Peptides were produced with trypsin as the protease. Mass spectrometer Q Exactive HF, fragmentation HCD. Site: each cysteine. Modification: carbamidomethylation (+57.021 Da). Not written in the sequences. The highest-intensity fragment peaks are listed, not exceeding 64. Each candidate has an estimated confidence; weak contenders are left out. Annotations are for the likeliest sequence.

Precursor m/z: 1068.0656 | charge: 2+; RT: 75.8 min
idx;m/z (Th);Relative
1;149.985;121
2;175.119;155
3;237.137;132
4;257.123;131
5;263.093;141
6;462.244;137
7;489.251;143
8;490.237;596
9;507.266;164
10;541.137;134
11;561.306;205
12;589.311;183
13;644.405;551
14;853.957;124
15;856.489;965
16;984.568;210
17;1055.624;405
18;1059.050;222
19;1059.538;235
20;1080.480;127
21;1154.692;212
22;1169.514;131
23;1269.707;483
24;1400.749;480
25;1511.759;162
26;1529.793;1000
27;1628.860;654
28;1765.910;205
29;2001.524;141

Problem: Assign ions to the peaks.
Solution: 175.119 y1 | 257.123 b2 | 489.251 b4-H2O | 490.237 b4-NH3 | 507.266 b4 | 589.311 b5-NH3 | 644.405 y6 | 856.489 y8 | 984.568 y9 | 1055.624 y10 | 1059.050 prec-H2O^2+ | 1059.538 prec-NH3^2+ | 1154.692 y11 | 1269.707 y12 | 1400.749 y13 | 1511.759 y14-H2O | 1529.793 y14 | 1628.860 y15 | 1765.910 y16

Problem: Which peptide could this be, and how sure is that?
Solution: QQIHVEMDVAKPDLTAALR
Match probability: 99%

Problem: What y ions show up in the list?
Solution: y1, y6, y8, y9, y10, y11, y12, y13, y14, y15 and y16.

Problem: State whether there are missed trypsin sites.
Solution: No missed cleavages.

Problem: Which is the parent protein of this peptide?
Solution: Glial fibrillary acidic protein (GFAP, A0ABI7WV05), residues 218 to 236.

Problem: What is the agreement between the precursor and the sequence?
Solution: Calculated m/z: 1068.0675; error: -1.8 ppm.